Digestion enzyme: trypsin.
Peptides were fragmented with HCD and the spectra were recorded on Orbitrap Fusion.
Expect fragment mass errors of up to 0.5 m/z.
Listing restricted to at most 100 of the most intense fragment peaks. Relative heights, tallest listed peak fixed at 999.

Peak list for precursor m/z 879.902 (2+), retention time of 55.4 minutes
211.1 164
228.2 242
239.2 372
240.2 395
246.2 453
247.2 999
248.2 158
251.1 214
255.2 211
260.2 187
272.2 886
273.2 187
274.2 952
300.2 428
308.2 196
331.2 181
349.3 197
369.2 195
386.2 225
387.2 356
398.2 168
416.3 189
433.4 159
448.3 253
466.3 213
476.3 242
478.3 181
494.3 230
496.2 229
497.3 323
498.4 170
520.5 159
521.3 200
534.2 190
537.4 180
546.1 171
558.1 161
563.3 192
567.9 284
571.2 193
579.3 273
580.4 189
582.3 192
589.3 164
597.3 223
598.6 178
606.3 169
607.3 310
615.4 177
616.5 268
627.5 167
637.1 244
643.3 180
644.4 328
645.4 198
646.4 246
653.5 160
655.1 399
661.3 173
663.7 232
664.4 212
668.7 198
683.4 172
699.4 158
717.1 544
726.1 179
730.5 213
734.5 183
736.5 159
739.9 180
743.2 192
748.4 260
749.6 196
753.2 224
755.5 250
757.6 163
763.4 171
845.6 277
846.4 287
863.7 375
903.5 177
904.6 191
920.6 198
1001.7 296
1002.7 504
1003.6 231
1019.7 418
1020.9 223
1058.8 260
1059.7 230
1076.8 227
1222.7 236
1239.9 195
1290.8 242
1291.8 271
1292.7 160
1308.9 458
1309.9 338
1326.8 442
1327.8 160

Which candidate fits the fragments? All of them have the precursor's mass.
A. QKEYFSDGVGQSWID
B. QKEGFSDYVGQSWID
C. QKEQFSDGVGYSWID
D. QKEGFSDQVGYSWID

Option C: QKEQFSDGVGYSWID. Matched fragment ions of the b and y series: 8 for A, 8 for B, 15 for C and 12 for D.

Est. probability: 99%
Identified fragments: y2 at 247.2, y3 at 433.4, y4 at 520.5, b5-NH3 at 644.4, b5 at 661.3, y5 at 683.4, b6-H2O at 730.5, b6 at 748.4, b7-H2O at 845.6, b7 at 863.7, b8-NH3 at 903.5, b8 at 920.6, b9-H2O at 1001.7, b9 at 1019.7, b9 iso1 at 1020.9, b10-H2O at 1058.8, b10 at 1076.8, b11-NH3 at 1222.7, b11 at 1239.9, b12-H2O at 1308.9, b12-H2O iso1 at 1309.9, b12 at 1326.8, b12 iso1 at 1327.8